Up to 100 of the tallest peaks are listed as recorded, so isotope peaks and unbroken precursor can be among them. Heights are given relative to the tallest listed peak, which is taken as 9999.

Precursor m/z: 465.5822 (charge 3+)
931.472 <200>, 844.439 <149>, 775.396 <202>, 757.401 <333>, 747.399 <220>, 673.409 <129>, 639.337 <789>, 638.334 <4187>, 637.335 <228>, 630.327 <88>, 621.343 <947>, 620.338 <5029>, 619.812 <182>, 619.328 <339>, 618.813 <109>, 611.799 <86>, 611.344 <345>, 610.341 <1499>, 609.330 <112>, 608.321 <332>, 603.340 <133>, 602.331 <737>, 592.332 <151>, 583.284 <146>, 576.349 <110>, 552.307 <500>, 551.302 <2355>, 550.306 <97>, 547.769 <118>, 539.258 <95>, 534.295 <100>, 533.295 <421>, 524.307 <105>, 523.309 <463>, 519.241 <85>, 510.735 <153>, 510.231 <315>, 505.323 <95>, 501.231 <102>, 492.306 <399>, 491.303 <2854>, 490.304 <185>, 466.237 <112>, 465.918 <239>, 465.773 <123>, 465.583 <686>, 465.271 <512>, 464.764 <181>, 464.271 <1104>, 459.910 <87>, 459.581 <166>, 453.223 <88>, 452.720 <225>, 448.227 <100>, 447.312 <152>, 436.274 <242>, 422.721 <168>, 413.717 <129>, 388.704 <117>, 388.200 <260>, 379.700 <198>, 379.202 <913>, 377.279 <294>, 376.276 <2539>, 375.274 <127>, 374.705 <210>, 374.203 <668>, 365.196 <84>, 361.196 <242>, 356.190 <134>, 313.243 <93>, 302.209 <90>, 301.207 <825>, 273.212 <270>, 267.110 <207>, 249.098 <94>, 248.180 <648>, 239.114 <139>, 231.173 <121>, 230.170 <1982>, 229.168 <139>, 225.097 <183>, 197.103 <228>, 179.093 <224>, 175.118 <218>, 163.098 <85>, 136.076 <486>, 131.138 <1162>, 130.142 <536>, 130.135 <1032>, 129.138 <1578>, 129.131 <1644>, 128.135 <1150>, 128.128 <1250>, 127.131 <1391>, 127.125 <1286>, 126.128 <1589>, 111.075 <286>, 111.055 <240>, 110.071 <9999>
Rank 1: (tmt)-AYSSHEDK(tmt) (prob. 0.99)
Modified residues: a TMT 6/10/11-plex tag on the N-terminus and a TMT 6/10/11-plex tag on K8
Monoisotopic mass: 1393.7243 Da
Bond coverage: 7 of 7
From protein: Pappalysin-2 (PAPPA2, Q9BXP8)
Position in protein: 1195-1202
Organism: Homo sapiens
Measured neutral mass: 1393.725 Da
Explained peaks:
110.071 imm(H)
111.075 imm(H) iso1
126.128 reporter ion
127.125 reporter ion
127.131 reporter ion
128.128 reporter ion
128.135 reporter ion
129.131 reporter ion
129.138 reporter ion
130.135 reporter ion
130.142 reporter ion
131.138 reporter ion
136.076 imm(Y)
197.103 internal SH-CO
225.097 internal SH
230.170 intact tag
231.173 intact tag iso1
239.114 internal HE-CO
249.098 internal HE-H2O
267.110 internal HE
273.212 a1+
301.207 b1+
302.209 b1+ iso1
376.276 y1+
377.279 y1+ iso1
379.202 y4++
379.700 y4++ iso1
388.200 b5++
388.704 b5++ iso1
413.717 y5-H2O++
422.721 y5++
436.274 a2+
452.720 b6++
453.223 b6++ iso1
459.581 precursor-H2O+++
465.583 precursor+++
465.918 precursor+++ iso1
491.303 y2+
492.306 y2+ iso1
501.231 b7-H2O++
510.231 b7++
510.735 b7++ iso1
523.309 a3+
533.295 b3-H2O+
534.295 b3-H2O+ iso1
539.258 y7-NH3++
547.769 y7++
551.302 b3+
552.307 b3+ iso1
602.331 y3-H2O+
603.340 y3-H2O+ iso1
610.341 a4+
611.344 a4+ iso1
620.338 y3+
621.343 y3+ iso1
638.334 b4+
639.337 b4+ iso1
747.399 a5+
757.401 y4+
775.396 b5+
844.439 y5+
931.472 y6+

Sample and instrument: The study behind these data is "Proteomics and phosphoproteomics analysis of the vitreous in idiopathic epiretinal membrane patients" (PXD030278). Taxonomy: Homo sapiens. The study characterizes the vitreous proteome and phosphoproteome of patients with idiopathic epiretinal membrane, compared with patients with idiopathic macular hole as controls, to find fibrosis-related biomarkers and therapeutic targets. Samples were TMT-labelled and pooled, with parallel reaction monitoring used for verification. Experimental condition: material: vitreous humor. Proteolysis was carried out with trypsin. Measured on Orbitrap Exploris 480 (HCD).